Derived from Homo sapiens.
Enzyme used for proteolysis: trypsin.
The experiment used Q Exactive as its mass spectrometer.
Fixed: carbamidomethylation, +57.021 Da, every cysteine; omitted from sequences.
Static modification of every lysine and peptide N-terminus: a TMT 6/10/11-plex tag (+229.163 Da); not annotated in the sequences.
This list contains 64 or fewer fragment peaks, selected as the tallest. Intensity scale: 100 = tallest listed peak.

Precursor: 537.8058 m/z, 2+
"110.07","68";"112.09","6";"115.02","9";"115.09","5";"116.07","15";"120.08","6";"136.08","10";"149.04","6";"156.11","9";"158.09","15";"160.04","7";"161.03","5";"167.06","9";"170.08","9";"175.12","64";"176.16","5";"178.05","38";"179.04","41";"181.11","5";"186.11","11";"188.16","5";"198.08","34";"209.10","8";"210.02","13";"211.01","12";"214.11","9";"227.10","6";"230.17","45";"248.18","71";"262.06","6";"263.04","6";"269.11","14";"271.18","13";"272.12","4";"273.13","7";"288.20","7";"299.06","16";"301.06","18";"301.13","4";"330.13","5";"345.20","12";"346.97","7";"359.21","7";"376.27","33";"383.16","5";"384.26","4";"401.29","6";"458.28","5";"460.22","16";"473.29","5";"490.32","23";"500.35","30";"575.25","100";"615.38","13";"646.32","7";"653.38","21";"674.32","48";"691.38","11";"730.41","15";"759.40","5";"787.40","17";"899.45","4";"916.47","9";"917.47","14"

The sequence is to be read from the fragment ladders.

The 2+ precursor ion, m/z 537.8058, has neutral mass 1073.597 Da.

y series | from C-terminus | start H2O + H+ (19.018):
y1 175.12: +156.10 = R
y2 288.20: +113.08 = L/I
y3 401.29: +113.09 = L/I
y4 500.35: +99.06 = V
y5 615.38: +115.03 = D
y6 730.41: +115.03 = D
Difference between MH+ and the last y ion: 344.19 = D with the terminal +229.16

For the b series, read from the N-terminus and start from a proton (1.007):
b1 345.20: +344.19 = D with the terminal +229.16
b2 460.22: +115.02 = D
b3 575.25: +115.03 = D
b4 674.32: +99.07 = V
b5 787.40: +113.08 = L/I
From the end of the b ladder to the whole peptide (MH+, less water): 269.19 = possibly L/I + R

So the match is DDDVIIR, and its mass works out to 1073.592 Da. Caveat: nothing in these steps tells L from I.

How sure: 0.99
Peaks accounted for: 575.25 (b3) | 175.12 (y1) | 674.32 (b4) | 230.17 (intact tag) | 500.35 (y4) | 787.40 (b5) | 460.22 (b2) | 158.09 (y1-NH3) | 730.41 (y6) | 615.38 (y5) | 271.18 (y2-NH3) | 345.20 (b1) | 646.32 (a4) | 288.20 (y2) | 112.09 (immonium R-NH3) | 401.29 (y3) | 759.40 (a5) | 330.13 (int. DDV) | 384.26 (y3-NH3)